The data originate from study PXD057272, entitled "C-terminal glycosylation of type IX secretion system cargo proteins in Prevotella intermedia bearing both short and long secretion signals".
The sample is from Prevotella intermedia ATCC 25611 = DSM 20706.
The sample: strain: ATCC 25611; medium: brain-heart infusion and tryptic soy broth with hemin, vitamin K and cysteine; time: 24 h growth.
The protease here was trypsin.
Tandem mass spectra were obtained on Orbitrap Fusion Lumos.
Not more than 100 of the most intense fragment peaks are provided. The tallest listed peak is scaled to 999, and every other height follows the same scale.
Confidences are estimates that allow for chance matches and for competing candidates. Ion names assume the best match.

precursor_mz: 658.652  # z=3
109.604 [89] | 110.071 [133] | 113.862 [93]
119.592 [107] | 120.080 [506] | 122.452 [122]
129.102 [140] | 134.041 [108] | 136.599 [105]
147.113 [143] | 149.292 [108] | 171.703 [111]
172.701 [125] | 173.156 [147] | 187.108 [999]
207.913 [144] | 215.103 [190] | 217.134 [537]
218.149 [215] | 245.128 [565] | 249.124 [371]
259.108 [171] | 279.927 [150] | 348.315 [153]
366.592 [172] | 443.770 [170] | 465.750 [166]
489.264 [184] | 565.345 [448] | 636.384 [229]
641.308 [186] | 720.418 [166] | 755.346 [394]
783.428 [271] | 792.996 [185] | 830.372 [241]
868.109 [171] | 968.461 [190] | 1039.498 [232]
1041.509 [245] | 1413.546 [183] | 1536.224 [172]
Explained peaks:
imm H 110.071
imm F 120.080
y1-H2O 129.102
y1 147.113
a2 187.108
b2 215.103
y2 218.149
y8++ 465.750
y5 565.345
y6 636.384
y7 783.428
y9-NH3 1041.509
Putative peptide: DVPFVENDQFM(ox)APHIAK, 90%
Elemental formula: C89H132N22O27S; Monoisotopic mass: 1972.9353 Da; Explained intensity: 39%; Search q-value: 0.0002; Source protein: Histidine ammonia-lyase (hutH, A0A3R7XML0); Species: Prevotella intermedia
Probably mixed in: EFANVNGDFFR, charge 2, m/z 658.31; its peaks: y5 641.308, y6 755.346, y8 968.461, y9 1039.498